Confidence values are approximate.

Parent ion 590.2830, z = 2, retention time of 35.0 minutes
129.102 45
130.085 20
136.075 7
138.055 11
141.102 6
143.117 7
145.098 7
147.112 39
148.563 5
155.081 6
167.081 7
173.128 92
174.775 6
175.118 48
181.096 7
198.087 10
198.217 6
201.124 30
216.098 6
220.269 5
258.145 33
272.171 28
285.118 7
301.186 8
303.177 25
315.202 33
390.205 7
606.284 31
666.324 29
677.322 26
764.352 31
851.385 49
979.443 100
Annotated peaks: 175.118 y1, 303.177 y2, 390.205 y3, 606.284 y5, 677.322 y6, 764.352 y7, 851.385 y8, 979.443 y10, 201.124 b2, 258.145 b3, 173.128 a2, 198.087 int SQ-H2O, 216.098 int SQ
Potential peptides:
1. SIGASSASESQR (confident, 99%)
Modifications: none | Molecular formula: C45H78N16O21 | Mass error: -1.1 ppm | Explained intensity: 63% | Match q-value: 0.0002 | Residues whose order the peaks leave open: S1-I2, S8-E9

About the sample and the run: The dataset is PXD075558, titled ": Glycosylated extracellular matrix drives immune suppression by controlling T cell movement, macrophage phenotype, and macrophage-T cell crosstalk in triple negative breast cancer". The sample was sourced from Homo sapiens. The proteins were cleaved with trypsin. The experiment used Q Exactive as its mass spectrometer.